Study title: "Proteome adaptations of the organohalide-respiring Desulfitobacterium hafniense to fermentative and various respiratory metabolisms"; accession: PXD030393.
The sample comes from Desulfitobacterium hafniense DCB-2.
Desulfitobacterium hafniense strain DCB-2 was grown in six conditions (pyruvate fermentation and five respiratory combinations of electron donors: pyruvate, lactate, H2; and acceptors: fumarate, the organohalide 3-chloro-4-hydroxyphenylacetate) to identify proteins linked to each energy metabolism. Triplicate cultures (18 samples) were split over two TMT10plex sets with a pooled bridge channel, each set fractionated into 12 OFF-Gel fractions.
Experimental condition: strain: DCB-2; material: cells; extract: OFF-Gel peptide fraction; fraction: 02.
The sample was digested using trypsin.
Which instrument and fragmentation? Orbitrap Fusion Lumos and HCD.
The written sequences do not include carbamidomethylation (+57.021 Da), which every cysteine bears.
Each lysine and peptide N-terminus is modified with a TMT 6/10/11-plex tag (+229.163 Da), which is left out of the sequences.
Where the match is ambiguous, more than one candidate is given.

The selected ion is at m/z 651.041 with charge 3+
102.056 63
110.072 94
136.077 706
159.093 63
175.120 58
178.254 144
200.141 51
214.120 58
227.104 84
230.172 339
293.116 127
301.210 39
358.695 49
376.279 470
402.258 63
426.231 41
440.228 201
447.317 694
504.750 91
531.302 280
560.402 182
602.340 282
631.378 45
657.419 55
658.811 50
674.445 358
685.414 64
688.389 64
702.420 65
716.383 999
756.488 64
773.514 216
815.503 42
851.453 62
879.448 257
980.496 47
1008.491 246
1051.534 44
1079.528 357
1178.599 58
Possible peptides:
1. ATEANYEAVVNLAK (secure)
Modified residues: only the fixed ones; Explained intensity: 84%; Backbone bonds with an ion: 13 of 13; Protein match: CO dehydrogenase/acetyl-CoA synthase delta subunit, TIM barrel (Dhaf_2796, B8FXA1); Observed mass: 1950.101 Da; Termini: one end was not made by the enzyme; Stretches of unproven order: none
Peak labels:
- b_5, 716.383
- imm Y, 136.077
- y_2, 447.317
- y_1, 376.279
- y_4, 674.445
- b_8, 1079.528
- tag ion, 230.172
- b_4, 602.340
- b_3, 531.302
- b_6, 879.448
- b_7, 1008.491
- y_5, 773.514
- y_3, 560.402
- YE internal, 293.116
- a_5, 688.389
- y_5-NH3, 756.488
- imm E, 102.056
- b_2, 402.258
- a_6, 851.453
- VN internal, 214.120
- b_9, 1178.599
- y_4-NH3, 657.419
- a_7, 980.496
- a_8, 1051.534
- b_1, 301.210